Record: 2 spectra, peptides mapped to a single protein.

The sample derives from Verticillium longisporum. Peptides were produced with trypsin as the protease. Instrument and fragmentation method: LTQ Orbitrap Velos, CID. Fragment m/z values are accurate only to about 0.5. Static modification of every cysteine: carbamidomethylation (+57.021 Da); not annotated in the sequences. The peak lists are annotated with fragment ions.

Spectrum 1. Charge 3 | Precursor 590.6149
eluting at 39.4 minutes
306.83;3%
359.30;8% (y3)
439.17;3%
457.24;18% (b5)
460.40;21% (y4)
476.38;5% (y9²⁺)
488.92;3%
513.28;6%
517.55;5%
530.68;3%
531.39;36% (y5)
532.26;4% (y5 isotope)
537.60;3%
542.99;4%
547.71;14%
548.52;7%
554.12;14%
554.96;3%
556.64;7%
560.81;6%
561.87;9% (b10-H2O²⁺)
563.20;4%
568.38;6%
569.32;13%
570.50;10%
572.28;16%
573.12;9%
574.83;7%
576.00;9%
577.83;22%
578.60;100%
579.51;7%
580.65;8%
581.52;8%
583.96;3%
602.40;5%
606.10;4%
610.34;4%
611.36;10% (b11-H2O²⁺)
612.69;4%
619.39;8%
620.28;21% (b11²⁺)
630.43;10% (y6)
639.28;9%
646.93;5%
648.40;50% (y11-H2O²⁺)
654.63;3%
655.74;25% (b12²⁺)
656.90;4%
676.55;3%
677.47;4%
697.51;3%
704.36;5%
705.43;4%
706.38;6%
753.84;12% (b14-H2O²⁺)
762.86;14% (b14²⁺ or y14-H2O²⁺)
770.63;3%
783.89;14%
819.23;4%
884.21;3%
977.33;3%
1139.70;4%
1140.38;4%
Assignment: LNGGDW[Oxidation]CGTYVATIAR
Estimated probability: 90%

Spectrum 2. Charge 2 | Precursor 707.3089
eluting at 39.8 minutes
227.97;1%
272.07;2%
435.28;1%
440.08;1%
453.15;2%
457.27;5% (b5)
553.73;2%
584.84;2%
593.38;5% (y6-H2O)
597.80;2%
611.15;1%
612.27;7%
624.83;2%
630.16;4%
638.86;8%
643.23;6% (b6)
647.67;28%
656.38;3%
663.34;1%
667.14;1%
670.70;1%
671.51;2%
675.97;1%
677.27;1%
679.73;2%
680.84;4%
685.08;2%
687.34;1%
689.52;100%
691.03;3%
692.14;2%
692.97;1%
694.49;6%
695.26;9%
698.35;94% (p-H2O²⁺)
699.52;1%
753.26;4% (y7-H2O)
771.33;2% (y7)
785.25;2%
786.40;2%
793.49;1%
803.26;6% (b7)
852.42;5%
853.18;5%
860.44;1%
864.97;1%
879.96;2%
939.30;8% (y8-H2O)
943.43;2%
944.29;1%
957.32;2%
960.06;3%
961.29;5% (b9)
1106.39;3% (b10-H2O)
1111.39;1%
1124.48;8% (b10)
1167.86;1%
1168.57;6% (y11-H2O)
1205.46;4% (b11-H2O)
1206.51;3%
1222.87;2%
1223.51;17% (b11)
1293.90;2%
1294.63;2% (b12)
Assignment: LNGGDWCGTYVAT
Estimated probability: 99%

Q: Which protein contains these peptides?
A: Uncharacterized protein (BN1708_006741, A0A0G4KN56).

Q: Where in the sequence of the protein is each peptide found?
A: LNGGDWCGTYVAT (163-175), LNGGDWCGTYVATIAR (163-178).

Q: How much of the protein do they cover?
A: Out of 198 residues, 16; that is 8%.